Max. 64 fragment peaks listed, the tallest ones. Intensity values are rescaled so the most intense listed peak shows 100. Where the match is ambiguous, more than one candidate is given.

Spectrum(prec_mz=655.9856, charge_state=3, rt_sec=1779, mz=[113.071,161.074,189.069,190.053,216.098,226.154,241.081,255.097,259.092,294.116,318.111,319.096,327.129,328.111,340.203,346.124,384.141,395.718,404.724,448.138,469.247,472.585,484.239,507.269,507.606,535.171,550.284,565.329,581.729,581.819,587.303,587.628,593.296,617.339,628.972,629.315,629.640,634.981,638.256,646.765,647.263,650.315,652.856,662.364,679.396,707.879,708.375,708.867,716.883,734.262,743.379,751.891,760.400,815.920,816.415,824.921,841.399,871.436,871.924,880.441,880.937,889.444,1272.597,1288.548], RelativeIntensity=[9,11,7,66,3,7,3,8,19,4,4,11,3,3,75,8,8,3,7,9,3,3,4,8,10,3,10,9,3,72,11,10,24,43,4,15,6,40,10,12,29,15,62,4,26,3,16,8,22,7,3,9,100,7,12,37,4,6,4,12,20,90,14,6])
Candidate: GMEESQAAPKEEPGPRPR (secure, 99%)
Formula: C81H132N26O29S
Monoisotopic mass: 1964.9374 Da
Precursor error: -1.2 ppm
Intensity explained: 68%
From protein: Protein phosphatase Slingshot homolog 3 (SSH3, Q8TE77)
Location: 514-531
Measured neutral mass: 1964.935 Da
Residues the ladder does not order: G1-M2, P9-K10, P13-R18
Matched peaks: 679.396 -> y6, 340.203 -> y6^2, 404.724 -> y7^2, 469.247 -> y8^2, 581.819 -> y10^2, 617.339 -> y11^2, 652.856 -> y12^2, 716.883 -> y13^2, 760.400 -> y14^2, 824.921 -> y15^2, 550.284 -> y15^3, 889.444 -> y16^2, 593.296 -> y16^3, 189.069 -> b2, 318.111 -> b3, 395.718 -> y7-18^2, 707.879 -> y13-18^2, 708.375 -> y13-17^2, 751.891 -> y14-17^2, 815.920 -> y15-18^2, 816.415 -> y15-17^2, 880.441 -> y16-18^2, 880.937 -> y16-17^2, 161.074 -> a2, 650.315 -> precursor-17^3, 216.098 -> internal SQ, 226.154 -> internal PK, 241.081 -> internal EE-18, 259.092 -> internal EE, 328.111 -> internal EES-18, 346.124 -> internal EES, 484.239 -> internal PKEE

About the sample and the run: Taxonomy: Homo sapiens. The data were collected using HCD fragmentation.